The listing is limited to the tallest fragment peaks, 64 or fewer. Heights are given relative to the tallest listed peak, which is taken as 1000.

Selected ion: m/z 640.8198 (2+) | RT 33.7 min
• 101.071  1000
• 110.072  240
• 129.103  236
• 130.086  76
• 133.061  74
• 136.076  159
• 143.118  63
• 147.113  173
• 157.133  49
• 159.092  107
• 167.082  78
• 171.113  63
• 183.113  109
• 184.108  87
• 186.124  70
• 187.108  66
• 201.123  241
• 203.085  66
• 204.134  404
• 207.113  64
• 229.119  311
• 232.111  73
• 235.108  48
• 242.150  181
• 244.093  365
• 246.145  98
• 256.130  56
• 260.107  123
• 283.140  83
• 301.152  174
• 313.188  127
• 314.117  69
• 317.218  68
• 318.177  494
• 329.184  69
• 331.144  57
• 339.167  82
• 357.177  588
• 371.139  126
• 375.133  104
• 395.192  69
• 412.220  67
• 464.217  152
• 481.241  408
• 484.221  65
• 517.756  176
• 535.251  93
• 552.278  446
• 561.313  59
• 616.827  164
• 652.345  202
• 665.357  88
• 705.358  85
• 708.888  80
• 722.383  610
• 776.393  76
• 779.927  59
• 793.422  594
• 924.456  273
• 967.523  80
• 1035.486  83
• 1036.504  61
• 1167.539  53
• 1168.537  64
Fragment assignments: 147.11: y1, 204.13: y2, 318.18: y3, 481.24: y4, 552.28: y5, 665.36: y6, 722.38: y7, 793.42: y8, 924.46: y9, 1167.54: y11, 229.12: b2, 357.18: b3, 129.10: y1-H2O, 130.09: y1-NH3, 186.12: y2-H2O, 187.11: y2-NH3, 301.15: y3-NH3, 464.22: y4-NH3, 535.25: y5-NH3, 705.36: y7-NH3, 776.39: y8-NH3, 1035.49: y10-NH3, 339.17: b3-H2O, 201.12: a2, 329.18: a3, 143.12: internal GL-CO, 171.11: internal GL, 203.09: internal MA, 207.11: internal AY-CO, 232.11: internal QM-CO, 235.11: internal AY, 242.15: internal AGL, 244.09: internal DQ, 260.11: internal QM, 313.19: internal AGLA, 331.14: internal QMA, 375.13: internal DQM, 101.07: immonium Q, 136.08: immonium Y, 1168.54: y11 isotope
Candidate sequences:
1. LDQMAGLAYNGK (secure)
Modified residues: none
Intensity explained: 79%
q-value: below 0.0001
Neutral mass: 1279.625 Da

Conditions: Digest: trypsin. Precursor fragmentation: HCD.